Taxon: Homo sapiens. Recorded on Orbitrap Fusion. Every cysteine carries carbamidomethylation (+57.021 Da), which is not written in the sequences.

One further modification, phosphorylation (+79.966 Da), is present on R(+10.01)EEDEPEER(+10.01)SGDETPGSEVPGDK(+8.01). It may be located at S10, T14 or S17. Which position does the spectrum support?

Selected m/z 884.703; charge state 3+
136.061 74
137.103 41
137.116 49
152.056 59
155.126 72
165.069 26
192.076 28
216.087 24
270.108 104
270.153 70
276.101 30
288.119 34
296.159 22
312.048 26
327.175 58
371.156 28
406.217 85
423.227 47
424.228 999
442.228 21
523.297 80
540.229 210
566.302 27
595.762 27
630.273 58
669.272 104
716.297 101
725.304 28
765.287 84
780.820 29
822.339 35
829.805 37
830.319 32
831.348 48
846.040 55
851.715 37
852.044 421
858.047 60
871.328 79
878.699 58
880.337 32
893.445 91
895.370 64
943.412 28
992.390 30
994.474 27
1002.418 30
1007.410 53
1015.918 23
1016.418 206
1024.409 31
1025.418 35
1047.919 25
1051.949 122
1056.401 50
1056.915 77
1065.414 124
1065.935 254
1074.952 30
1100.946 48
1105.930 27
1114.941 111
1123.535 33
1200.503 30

The location is S10: R(+10.01)EEDEPEER(+10.01)S(+79.97)GDETPGSEVPGDK(+8.01). b12^2+ at 765.287, b13^2+ at 829.805 and y11 at 1123.535 will fit S10 but will not fit T14. Agreement with b12^2+ at 765.287, b13^2+ at 829.805 and y9 at 893.445 is found for S10 but not for S17.

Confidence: very high, 99%
Matched peaks:
155.13: y1
270.15: y2
327.18: y3
424.23: y4
523.30: y5
893.45: y9
1123.54: y11
296.16: b2
540.23: b4
669.27: b5
895.37: b7
1024.41: b8
595.76: b9^2+
765.29: b12^2+
829.81: b13^2+
880.34: b14^2+
1065.41: b18^2+
1114.94: b19^2+
137.12: y1-H2O
406.22: y4-H2O
630.27: b10-H3PO4^2+
716.30: b12-H3PO4^2+
780.82: b13-H3PO4^2+
831.35: b14-H3PO4^2+
871.33: b14-H2O^2+
1016.42: b18-H3PO4^2+
1056.40: b18-H2O^2+
1105.93: b19-H2O^2+
1200.50: b22-H3PO4^2+
852.04: precursor-H3PO4^3+
878.70: precursor-H2O^3+
270.11: int. PGD
371.16: int. PGSE
830.32: b13^2+ isotope
1025.42: b8 isotope
1056.92: b18-H2O^2+ isotope